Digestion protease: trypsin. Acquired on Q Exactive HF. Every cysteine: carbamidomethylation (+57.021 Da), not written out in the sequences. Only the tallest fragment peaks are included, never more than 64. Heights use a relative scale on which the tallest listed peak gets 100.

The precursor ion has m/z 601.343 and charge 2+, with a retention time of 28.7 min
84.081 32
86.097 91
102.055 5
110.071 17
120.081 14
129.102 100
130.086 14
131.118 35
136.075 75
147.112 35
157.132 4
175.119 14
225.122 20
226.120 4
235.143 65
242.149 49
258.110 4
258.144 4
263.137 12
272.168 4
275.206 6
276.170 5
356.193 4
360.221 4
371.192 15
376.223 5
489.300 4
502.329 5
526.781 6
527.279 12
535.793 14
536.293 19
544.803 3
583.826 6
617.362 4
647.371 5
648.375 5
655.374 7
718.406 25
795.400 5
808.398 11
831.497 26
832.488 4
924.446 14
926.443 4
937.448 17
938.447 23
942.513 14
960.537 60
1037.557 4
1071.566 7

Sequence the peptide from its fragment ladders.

Precursor m/z = 601.343, charge = 2+, neutral mass = 1200.671 Da.

y ions: C-terminus first, starting mass water plus a proton (19.018):
y1 147.112: +128.094 = K
y2 275.206: +128.094 = K
y4 502.329: +227.123 = maybe A + R, or L/I + N, or Q + V; order not shown
y5 617.362: +115.033 = D
y6 718.406: +101.044 = T
y7 831.497: +113.091 = L/I
y8 960.537: +129.040 = E
Between the last y ion and the whole peptide (MH+): 241.14 = maybe L/I + Q; order not shown

Reading from the N-terminal end, the b series starts at a proton (1.007):
b2 242.149: +241.142 = maybe L/I + Q; order not shown
b3 371.192: +129.043 = E

Together the steps give [241.142 Da]ELTD[227.123 Da]KK, with each open stretch written as its mass. I and L are not distinguished.

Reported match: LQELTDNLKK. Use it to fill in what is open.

LQ weighs 241.143, for the gap of 241.142.
NL weighs 227.127, for the gap of 227.123.
Calculated mass 1200.671 Da; observed 1200.671 Da.

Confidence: 0.99
Assignments:
- y1 +K, 147.112
- y2 +K, 275.206
- y4 +NL, 502.329
- y5 +D, 617.362
- y6 +T, 718.406
- y7 +L, 831.497
- y8 +E, 960.537
- y9(2+) +Q, 544.803
- b2 +LQ, 242.149
- b3 +E, 371.192
- y1-H2O, 129.102
- y1-NH3, 130.086
- y8-H2O, 942.513
- y9-NH3, 1071.566
- y9-H2O(2+), 535.793
- y9-NH3(2+), 536.293
- b2-NH3, 225.122
- b9-H2O, 1037.557
- int QE, 258.110
- imm K-NH3, 84.081
- imm L/I, 86.097
- imm E, 102.055